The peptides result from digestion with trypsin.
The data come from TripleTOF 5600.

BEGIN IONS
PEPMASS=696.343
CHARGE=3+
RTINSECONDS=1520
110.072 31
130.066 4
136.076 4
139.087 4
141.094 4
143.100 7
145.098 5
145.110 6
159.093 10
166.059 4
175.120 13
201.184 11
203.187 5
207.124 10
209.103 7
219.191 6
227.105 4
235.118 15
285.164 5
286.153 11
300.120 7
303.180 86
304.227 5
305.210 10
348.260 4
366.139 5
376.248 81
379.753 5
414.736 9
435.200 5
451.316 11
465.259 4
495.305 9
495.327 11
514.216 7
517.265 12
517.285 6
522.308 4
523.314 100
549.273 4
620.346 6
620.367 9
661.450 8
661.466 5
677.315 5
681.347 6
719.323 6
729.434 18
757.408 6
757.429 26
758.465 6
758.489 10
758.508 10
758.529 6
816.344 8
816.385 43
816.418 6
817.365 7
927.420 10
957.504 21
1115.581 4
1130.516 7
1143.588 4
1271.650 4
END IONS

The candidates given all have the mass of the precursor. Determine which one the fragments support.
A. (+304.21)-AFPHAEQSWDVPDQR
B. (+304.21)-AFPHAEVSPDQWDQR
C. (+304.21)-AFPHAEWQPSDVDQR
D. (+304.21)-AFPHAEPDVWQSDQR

Best fit: C
The number of matched b and y ions is 9 for A, 10 for B, 14 for C and 9 for D.

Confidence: confident, 99%
Peak assignments: Imm-H (110.07), Imm-W (159.09), y1+ (175.12), PH-CO internal (207.12), HA internal (209.10), PH internal (235.12), y2-H2O+ (285.16), y2-NH3+ (286.15), PSD internal (300.12), y2+ (303.18), cleaved tag (305.21), a1+ (348.26), b1+ (376.25), b5++ (414.74), PHAE internal (435.20), a2+ (495.33), PSDVD internal (514.22), y4+ (517.27), b2+ (523.31), b3+ (620.37), y6+ (719.32), a4+ (729.43), b4+ (757.43), y7+ (816.39), y8-NH3+ (927.42), b6+ (957.50), y9+ (1130.52), b7+ (1143.59), b8+ (1271.65)